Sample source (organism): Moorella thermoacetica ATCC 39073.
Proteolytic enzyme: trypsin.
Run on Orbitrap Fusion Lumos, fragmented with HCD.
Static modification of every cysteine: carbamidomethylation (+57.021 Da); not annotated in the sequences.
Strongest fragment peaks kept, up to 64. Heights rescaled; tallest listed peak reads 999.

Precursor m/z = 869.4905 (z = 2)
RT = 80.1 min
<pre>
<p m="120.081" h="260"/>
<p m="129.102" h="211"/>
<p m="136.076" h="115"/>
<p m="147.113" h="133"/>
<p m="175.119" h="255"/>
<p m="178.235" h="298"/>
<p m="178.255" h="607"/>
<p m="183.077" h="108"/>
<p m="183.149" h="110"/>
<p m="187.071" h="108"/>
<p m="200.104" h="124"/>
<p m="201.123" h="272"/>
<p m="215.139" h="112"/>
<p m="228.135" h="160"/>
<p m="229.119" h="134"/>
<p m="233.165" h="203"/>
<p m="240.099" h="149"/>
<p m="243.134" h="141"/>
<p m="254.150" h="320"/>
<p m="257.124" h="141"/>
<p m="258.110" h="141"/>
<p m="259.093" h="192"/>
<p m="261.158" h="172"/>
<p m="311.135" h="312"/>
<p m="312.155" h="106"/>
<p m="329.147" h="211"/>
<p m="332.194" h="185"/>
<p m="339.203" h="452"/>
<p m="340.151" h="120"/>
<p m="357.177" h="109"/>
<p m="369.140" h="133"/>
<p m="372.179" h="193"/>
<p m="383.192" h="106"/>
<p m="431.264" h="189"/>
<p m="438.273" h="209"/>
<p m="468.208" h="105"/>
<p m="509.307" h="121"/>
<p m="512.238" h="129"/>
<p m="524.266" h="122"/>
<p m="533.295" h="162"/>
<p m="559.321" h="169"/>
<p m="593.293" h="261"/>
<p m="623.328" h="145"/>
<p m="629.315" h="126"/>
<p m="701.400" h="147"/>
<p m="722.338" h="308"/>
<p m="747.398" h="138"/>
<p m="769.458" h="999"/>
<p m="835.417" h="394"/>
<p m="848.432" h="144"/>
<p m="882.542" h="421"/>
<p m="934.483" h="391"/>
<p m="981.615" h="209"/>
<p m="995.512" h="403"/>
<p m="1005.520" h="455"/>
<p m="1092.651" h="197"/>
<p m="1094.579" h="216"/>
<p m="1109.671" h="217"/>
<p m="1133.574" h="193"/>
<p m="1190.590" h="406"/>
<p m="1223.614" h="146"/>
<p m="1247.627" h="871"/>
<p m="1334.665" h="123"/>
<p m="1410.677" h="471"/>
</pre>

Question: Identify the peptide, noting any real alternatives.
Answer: ASLEEVQVLPIQVANK (confidence 0.99)

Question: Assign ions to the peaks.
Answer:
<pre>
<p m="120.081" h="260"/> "?"
<p m="129.102" h="211"/> "y1-H2O"
<p m="136.076" h="115"/> "?"
<p m="147.113" h="133"/> "y1"
<p m="175.119" h="255"/> "?"
<p m="178.235" h="298"/> "?"
<p m="178.255" h="607"/> "?"
<p m="183.077" h="108"/> "?"
<p m="183.149" h="110"/> "?"
<p m="187.071" h="108"/> "?"
<p m="200.104" h="124"/> "?"
<p m="201.123" h="272"/> "?"
<p m="215.139" h="112"/> "?"
<p m="228.135" h="160"/> "?"
<p m="229.119" h="134"/> "?"
<p m="233.165" h="203"/> "?"
<p m="240.099" h="149"/> "?"
<p m="243.134" h="141"/> "?"
<p m="254.150" h="320"/> "b3-H2O"
<p m="257.124" h="141"/> "?"
<p m="258.110" h="141"/> "?"
<p m="259.093" h="192"/> "?"
<p m="261.158" h="172"/> "y2"
<p m="311.135" h="312"/> "?"
<p m="312.155" h="106"/> "?"
<p m="329.147" h="211"/> "?"
<p m="332.194" h="185"/> "y3"
<p m="339.203" h="452"/> "int(PIQ)"
<p m="340.151" h="120"/> "?"
<p m="357.177" h="109"/> "int(EVQ)"
<p m="369.140" h="133"/> "?"
<p m="372.179" h="193"/> "int(LEE)"
<p m="383.192" h="106"/> "b4-H2O"
<p m="431.264" h="189"/> "y4"
<p m="438.273" h="209"/> "int(QVLP)"
<p m="468.208" h="105"/> "?"
<p m="509.307" h="121"/> "int(PIQVA)"
<p m="512.238" h="129"/> "b5-H2O"
<p m="524.266" h="122"/> "?"
<p m="533.295" h="162"/> "?"
<p m="559.321" h="169"/> "y5"
<p m="593.293" h="261"/> "?"
<p m="623.328" h="145"/> "?"
<p m="629.315" h="126"/> "b6"
<p m="701.400" h="147"/> "?"
<p m="722.338" h="308"/> "?"
<p m="747.398" h="138"/> "?"
<p m="769.458" h="999"/> "y7"
<p m="835.417" h="394"/> "?"
<p m="848.432" h="144"/> "?"
<p m="882.542" h="421"/> "y8"
<p m="934.483" h="391"/> "?"
<p m="981.615" h="209"/> "y9"
<p m="995.512" h="403"/> "?"
<p m="1005.520" h="455"/> "?"
<p m="1092.651" h="197"/> "y10-NH3"
<p m="1094.579" h="216"/> "?"
<p m="1109.671" h="217"/> "y10"
<p m="1133.574" h="193"/> "?"
<p m="1190.590" h="406"/> "?"
<p m="1223.614" h="146"/> "?"
<p m="1247.627" h="871"/> "?"
<p m="1334.665" h="123"/> "?"
<p m="1410.677" h="471"/> "?"
</pre>
Likely also present: EAQYGGQAVIEGVMMR [z=2] - y1 = 175.119 | b3 = 329.147 | y5 = 593.293 | y6 = 722.338 | y7 = 835.417 | y8 = 934.483 | y9 = 1005.520 | y12 = 1247.627